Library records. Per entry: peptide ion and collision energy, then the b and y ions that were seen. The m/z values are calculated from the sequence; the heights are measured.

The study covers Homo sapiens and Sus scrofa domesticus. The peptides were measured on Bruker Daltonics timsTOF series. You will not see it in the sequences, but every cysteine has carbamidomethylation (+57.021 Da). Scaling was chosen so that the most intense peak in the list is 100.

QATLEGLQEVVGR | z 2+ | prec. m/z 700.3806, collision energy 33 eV
- 200.103 [90] [b2]
- 232.140 [86] [y2]
- 301.151 [76] [b3]
- 331.209 [79] [y3]
- 414.235 [56] [b4]
- 430.277 [89] [y4]
- 543.277 [69] [b5]
- 559.320 [75] [y5]
- 600.299 [44] [b6]
- 687.378 [70] [y6]
- 713.383 [30] [b7]
- 800.462 [48] [y7]
- 857.484 [38] [y8]
- 970.484 [62] [b9]
- 986.527 [100] [y9]
- 1069.552 [27] [b10]
- 1099.611 [79] [y10]
- 1200.658 [58] [y11]

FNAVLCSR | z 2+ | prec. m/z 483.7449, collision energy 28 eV
- 262.119 [22] [b2]
- 333.156 [30] [b3]
- 422.182 [22] [y3]
- 432.224 [28] [b4]
- 535.266 [100] [y4]
- 634.334 [43] [y5]
- 705.371 [43] [y6]
- 819.414 [17] [y7]

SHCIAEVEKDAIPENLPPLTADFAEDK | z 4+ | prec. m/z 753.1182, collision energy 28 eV
- 262.140 [19] [y2]
- 385.129 [11] [b3]
- 462.219 [18] [y4]
- 463.705 [23] [b8^2+]
- 553.772 [7] [y10^2+]
- 585.266 [29] [b10^2+]
- 602.298 [100] [y11^2+]
- 609.288 [13] [y5]
- 620.785 [25] [b11^2+]
- 658.840 [18] [y12^2+]
- 677.327 [27] [b12^2+]
- 698.293 [15] [b6]
- 724.315 [11] [y6]
- 790.375 [13] [b14^2+]
- 795.352 [13] [y7]
- 797.361 [5] [b7]
- 847.396 [37] [b15^2+]
- 896.400 [13] [y8]
- 903.938 [24] [b16^2+]
- 1009.484 [12] [y9]
- 1106.536 [18] [y10]
- 1203.589 [15] [y11]
- 1240.563 [11] [b11]
- 1353.647 [8] [b12]

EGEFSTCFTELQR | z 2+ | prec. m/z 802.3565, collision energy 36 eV
- 303.178 [52] [y2]
- 316.114 [69] [b3]
- 416.262 [98] [y3]
- 463.182 [20] [b4]
- 545.304 [37] [y4]
- 550.214 [31] [b5]
- 646.352 [70] [y5]
- 651.262 [54] [b6]
- 793.420 [68] [y6]
- 953.451 [70] [y7]
- 1054.499 [100] [y8]
- 1141.531 [100] [y9]
- 1188.451 [78] [b10]
- 1288.599 [32] [y10]